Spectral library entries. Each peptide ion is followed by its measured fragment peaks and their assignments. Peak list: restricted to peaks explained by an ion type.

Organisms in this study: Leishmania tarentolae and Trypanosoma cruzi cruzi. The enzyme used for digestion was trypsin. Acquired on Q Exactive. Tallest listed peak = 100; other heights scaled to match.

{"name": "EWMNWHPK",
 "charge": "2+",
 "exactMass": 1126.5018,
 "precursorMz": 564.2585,
 "peak_list": [[84.045, 15, "immonium E-H2O"], [84.081, 15, "immonium K-NH3"], [102.055, 11, "a_1"], [104.053, 97, "immonium M"], [110.072, 58, "immonium H"], [129.102, 22, "y_1-H2O"], [147.113, 23, "y_1"], [159.091, 22, "immonium W"], [226.154, 19, "y_2-H2O"], [235.118, 12, "int HP"], [244.165, 100, "y_2"], [246.090, 21, "int MN"], [288.133, 58, "a_2"], [298.118, 45, "b_2-H2O"], [316.129, 20, "b_2"], [324.145, 18, "int WH"], [363.212, 20, "y_3-H2O"], [381.223, 42, "y_3"], [432.171, 18, "int WMN"], [438.187, 33, "int NWH"], [491.225, 15, "y_7-NH3^2"], [567.304, 15, "y_4"], [569.228, 26, "int MNWH"], [664.321, 14, "y_5-NH3"], [681.348, 49, "y_5"], [812.388, 63, "y_6"]]}
ID confidence: 99%

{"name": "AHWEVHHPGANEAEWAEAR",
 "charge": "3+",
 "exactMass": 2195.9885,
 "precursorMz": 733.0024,
 "peak_list": [[181.108, 19, "a_2"], [209.103, 100, "b_2"], [246.155, 21, "y_2"], [446.230, 17, "y_4"], [552.255, 17, "int HWEV"], [623.291, 20, "b_5"], [650.801, 38, "y_12^2"], [760.358, 19, "b_6"], [832.386, 16, "y_7"], [897.407, 23, "b_7"], [994.948, 33, "y_17^2"], [1075.480, 15, "y_9"], [1203.532, 20, "y_11"], [1300.585, 88, "y_12"]]}
ID confidence: 99%